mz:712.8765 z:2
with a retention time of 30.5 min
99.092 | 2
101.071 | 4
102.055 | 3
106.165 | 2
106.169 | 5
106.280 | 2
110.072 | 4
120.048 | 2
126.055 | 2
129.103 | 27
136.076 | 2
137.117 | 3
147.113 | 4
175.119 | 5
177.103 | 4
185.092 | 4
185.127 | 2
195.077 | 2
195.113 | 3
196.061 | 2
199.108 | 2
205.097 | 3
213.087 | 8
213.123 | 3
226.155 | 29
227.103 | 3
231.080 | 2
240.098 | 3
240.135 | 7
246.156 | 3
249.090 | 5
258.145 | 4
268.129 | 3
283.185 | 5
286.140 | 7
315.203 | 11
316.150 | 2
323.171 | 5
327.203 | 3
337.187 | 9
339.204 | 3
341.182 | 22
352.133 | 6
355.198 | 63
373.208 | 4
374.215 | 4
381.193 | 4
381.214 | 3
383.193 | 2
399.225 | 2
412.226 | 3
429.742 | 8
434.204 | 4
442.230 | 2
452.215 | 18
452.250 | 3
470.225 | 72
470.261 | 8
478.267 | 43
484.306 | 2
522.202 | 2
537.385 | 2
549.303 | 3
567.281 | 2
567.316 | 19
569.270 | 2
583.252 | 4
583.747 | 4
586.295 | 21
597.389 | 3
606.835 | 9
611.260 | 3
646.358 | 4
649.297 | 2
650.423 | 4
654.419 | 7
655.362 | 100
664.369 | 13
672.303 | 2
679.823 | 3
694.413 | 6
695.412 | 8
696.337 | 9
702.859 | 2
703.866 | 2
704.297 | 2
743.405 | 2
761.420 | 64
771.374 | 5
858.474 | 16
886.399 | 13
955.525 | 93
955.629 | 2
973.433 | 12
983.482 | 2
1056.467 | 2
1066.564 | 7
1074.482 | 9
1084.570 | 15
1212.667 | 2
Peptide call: DPKEPPPPPPPEK
How sure: high
Molecular formula: C66H101N15O20; Precursor error: +2.6 ppm; Share of listed intensity explained: 72%; Cleavages seen: 11 of 12; Stretches of unproven order: P11-E12
Peak labels:
147.113 → y1
373.208 → y3
470.261 → y4
567.316 → y5
664.369 → y6
761.420 → y7
381.214 → y7^2
858.474 → y8
429.742 → y8^2
955.525 → y9
478.267 → y9^2
1084.570 → y10
1212.667 → y11
606.835 → y11^2
655.362 → y12^2
213.087 → b2
341.182 → b3
470.225 → b4
567.281 → b5
381.193 → b7^2
129.103 → y1-H2O
258.145 → y2-H2O
355.198 → y3-H2O
452.250 → y4-H2O
549.303 → y5-H2O
646.358 → y6-H2O
743.405 → y7-H2O
1066.564 → y10-H2O
195.077 → b2-H2O
323.171 → b3-H2O
452.215 → b4-H2O
185.092 → a2
442.230 → a4
703.866 → parent-H2O^2
195.113 → internal PP
199.108 → internal EP-CO
226.155 → internal PK
227.103 → internal EP
102.055 → imm E

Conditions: The specimen is from Drosophila melanogaster. Sample details: strain: S2R+; material: cells; silac mix: Hakai knockdown (heavy) vs lacZ control knockdown (light), forward. Digestion of the proteins employed trypsin. Mass spectrometer: Q Exactive Plus. Fragmentation method: HCD.